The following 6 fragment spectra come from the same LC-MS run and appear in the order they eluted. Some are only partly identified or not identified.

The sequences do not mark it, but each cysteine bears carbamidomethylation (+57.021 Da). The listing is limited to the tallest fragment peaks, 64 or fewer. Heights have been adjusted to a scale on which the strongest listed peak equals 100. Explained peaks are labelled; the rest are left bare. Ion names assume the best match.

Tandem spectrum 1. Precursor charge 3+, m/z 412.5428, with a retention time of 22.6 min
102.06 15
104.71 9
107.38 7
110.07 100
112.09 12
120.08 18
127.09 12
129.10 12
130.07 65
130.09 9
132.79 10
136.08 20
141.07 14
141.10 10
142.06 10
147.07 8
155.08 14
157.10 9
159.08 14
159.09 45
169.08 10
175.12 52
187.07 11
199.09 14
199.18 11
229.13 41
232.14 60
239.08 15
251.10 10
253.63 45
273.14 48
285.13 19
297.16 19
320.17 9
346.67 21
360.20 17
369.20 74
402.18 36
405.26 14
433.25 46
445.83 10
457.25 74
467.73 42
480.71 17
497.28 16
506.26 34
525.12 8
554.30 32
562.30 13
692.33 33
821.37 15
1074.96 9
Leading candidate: no peptide assigned

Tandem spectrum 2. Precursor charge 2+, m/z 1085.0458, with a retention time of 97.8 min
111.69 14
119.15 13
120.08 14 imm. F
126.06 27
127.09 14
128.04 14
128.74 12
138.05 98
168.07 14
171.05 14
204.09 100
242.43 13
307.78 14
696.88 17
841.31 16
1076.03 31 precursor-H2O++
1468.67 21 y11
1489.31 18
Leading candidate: IFRGQVYSELKYHPEM(ox)R (confidence 0.55)

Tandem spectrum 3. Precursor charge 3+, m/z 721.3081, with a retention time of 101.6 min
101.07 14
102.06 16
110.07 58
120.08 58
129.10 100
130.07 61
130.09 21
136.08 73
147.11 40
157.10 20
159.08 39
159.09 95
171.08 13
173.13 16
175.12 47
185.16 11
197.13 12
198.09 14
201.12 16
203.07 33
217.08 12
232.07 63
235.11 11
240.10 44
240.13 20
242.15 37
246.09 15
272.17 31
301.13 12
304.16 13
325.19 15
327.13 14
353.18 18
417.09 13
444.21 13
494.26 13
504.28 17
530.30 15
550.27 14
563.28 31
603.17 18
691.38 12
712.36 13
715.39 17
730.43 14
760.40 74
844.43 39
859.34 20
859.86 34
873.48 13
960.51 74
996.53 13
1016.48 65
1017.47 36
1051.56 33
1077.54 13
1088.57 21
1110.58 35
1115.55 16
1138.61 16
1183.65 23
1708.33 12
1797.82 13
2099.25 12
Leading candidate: none found

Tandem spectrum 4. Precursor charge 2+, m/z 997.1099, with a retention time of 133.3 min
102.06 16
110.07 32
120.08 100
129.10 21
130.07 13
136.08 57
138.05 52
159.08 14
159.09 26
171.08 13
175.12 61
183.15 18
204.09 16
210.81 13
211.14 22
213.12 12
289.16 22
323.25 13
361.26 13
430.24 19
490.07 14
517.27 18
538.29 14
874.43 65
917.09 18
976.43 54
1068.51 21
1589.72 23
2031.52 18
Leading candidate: no reliable match

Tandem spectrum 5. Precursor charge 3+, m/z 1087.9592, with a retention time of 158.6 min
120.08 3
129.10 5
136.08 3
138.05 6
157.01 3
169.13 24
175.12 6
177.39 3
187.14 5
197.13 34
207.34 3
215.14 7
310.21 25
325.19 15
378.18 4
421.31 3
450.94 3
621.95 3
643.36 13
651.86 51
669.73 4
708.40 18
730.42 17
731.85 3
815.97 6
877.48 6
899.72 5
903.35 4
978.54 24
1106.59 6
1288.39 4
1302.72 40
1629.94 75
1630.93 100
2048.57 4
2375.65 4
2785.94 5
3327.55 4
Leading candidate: no confident match

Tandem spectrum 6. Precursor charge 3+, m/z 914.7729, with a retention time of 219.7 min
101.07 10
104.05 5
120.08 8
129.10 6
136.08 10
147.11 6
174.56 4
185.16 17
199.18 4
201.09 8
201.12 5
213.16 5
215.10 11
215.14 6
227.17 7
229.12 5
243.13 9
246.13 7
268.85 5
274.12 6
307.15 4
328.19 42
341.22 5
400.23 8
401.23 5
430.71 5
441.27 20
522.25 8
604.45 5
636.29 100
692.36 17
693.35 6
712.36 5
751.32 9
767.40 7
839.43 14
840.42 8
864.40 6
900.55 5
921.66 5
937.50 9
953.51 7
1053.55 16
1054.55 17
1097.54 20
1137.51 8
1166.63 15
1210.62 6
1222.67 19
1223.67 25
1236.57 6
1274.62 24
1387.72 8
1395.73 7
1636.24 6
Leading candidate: not identified

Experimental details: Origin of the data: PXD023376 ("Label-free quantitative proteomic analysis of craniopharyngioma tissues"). The sample is from Homo sapiens. Frozen tumor tissue digested with trypsin; label-free nanoLC-MS/MS on Ultimate 3000 RSLC with EASY-Spray C18 50 cm column coupled to Q Exactive Plus, data-dependent top-15 HCD acquisition. Sample details: material: tumor tissue; clinical group: adamantinomatous craniopharyngioma. Digestion: trypsin. Acquisition: HCD on Q Exactive Plus.